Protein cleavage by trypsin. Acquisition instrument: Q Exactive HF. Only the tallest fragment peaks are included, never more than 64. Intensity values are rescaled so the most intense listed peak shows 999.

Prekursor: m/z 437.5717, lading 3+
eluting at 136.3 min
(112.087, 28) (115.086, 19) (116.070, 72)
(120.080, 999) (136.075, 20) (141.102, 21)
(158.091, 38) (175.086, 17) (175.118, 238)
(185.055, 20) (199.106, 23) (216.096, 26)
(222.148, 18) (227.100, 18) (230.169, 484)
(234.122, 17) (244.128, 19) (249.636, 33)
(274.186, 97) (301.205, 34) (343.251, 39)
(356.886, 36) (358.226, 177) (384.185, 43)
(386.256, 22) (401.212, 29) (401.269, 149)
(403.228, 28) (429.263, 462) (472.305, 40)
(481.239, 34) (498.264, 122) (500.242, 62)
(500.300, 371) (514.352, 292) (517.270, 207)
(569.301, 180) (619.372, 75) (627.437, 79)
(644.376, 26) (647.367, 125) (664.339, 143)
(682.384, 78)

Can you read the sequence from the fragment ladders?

The precursor's neutral mass is 1309.693 Da, given m/z 437.5717 and charge 3+.

y ladder (C-terminus first), start = water + proton (19.018):
y1 175.118: +156.100 = R
y2 274.186: +99.068 = V
y3 403.228: +129.042 = E
y4 517.270: +114.042 = N
y5 664.339: +147.069 = F
Last y ion to MH+: 646.36 = a gap of unknown composition

b series read N-terminus first; origin at a proton (1.007):
b1 301.205: +300.198 = A with the terminal +229.16
b2 358.226: +57.021 = G
b3 429.263: +71.037 = A
b4 500.300: +71.037 = A
b5 647.367: +147.067 = F

Peptide: [+229.1629]-AGAAFFNEVR | calculated mass: 1309.698 Da.

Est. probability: 99%
Matched peaks: 175.118 -> y1 +R; 274.186 -> y2 +V; 403.228 -> y3 +E; 517.270 -> y4 +N; 664.339 -> y5 +F; 301.205 -> b1 +[+229.1629]-A; 358.226 -> b2 +G; 429.263 -> b3 +A; 500.300 -> b4 +A; 647.367 -> b5 +F; 158.091 -> y1-NH3; 500.242 -> y4-NH3; 401.269 -> a3; 472.305 -> a4; 619.372 -> a5; 112.087 -> imm(R-NH3); 120.080 -> imm(F); 230.169 -> tag ion